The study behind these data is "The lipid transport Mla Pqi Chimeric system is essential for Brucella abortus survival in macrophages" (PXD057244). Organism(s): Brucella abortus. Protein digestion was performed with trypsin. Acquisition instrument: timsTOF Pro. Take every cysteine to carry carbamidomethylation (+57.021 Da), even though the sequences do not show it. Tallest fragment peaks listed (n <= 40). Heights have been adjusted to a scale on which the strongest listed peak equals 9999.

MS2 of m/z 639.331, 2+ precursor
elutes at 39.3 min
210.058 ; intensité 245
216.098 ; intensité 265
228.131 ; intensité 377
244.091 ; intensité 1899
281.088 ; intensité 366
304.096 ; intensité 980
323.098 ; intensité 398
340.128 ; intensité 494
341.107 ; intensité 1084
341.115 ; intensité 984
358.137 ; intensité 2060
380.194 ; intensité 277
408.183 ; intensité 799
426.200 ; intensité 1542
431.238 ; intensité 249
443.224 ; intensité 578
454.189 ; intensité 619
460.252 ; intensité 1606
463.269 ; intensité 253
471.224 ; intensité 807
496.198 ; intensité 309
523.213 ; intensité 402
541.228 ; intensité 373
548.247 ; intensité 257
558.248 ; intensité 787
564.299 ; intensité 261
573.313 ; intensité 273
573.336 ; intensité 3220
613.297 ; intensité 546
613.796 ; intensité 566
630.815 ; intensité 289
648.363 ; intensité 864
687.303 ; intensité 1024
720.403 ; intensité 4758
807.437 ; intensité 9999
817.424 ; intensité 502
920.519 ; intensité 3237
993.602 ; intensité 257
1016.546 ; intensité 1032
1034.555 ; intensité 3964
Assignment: DQNLSFLEGVR, confident, 99%
Theoretical neutral mass: 1276.6412 Da
Bond coverage: 6 of 10
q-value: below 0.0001
Neutral mass: 1276.647 Da
Ion assignments: 460.252 = y4+, 573.336 = y5+, 720.403 = y6+, 807.437 = y7+, 920.519 = y8+, 1034.555 = y9+, 244.091 = b2+, 358.137 = b3+, 471.224 = b4+, 558.248 = b5+, 443.224 = y4-NH3+, 1016.546 = y9-H2O+, 340.128 = b3-H2O+, 341.107 = b3-NH3+, 454.189 = b4-NH3+, 541.228 = b5-NH3+, 687.303 = b6-H2O+, 216.098 = a2+, 630.815 = parent-NH3++